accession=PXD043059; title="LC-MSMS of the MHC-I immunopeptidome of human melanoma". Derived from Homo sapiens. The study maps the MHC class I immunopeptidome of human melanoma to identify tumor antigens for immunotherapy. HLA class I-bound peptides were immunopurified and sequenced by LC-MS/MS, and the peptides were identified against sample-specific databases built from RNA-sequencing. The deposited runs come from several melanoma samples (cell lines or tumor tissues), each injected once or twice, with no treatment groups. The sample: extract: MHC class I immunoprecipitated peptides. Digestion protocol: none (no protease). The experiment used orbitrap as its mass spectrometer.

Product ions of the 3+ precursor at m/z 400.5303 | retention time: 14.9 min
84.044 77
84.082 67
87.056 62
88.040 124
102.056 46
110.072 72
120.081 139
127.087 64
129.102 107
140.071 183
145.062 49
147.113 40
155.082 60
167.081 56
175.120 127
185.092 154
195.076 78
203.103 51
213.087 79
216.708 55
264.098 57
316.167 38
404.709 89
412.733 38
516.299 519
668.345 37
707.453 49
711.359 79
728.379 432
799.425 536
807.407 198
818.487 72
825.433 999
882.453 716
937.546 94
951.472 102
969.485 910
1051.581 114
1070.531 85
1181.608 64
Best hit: ETSGPPDGQRR (confidence 99%)
Calculated mass: 1198.5691 Da | Mass error: +0.0 ppm | Intensity explained: 67% | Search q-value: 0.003 | Source protein: KICSTOR complex protein SZT2 (SZT2, Q5T011) | Protein positions: 2867-2877
Peak assignments:
84.044 77 immonium E-H2O
84.082 67 unknown
87.056 62 unknown
88.040 124 immonium D
102.056 46 a1
110.072 72 unknown
120.081 139 unknown
127.087 64 internal-GP-CO
129.102 107 unknown
140.071 183 unknown
145.062 49 internal-SG
147.113 40 unknown
155.082 60 internal-GP
167.081 56 unknown
175.120 127 y1
185.092 154 unknown
195.076 78 unknown
203.103 51 a2
213.087 79 b2-H2O
216.708 55 unknown
264.098 57 unknown
316.167 38 y5^2
404.709 89 y7-NH3^2
412.733 38 unknown
516.299 519 y4
668.345 37 unknown
707.453 49 unknown
711.359 79 y6-NH3
728.379 432 y6
799.425 536 unknown
807.407 198 unknown
818.487 72 unknown
825.433 999 y7
882.453 716 y8
937.546 94 unknown
951.472 102 y9-H2O
969.485 910 y9
1051.581 114 unknown
1070.531 85 y10
1181.608 64 unknown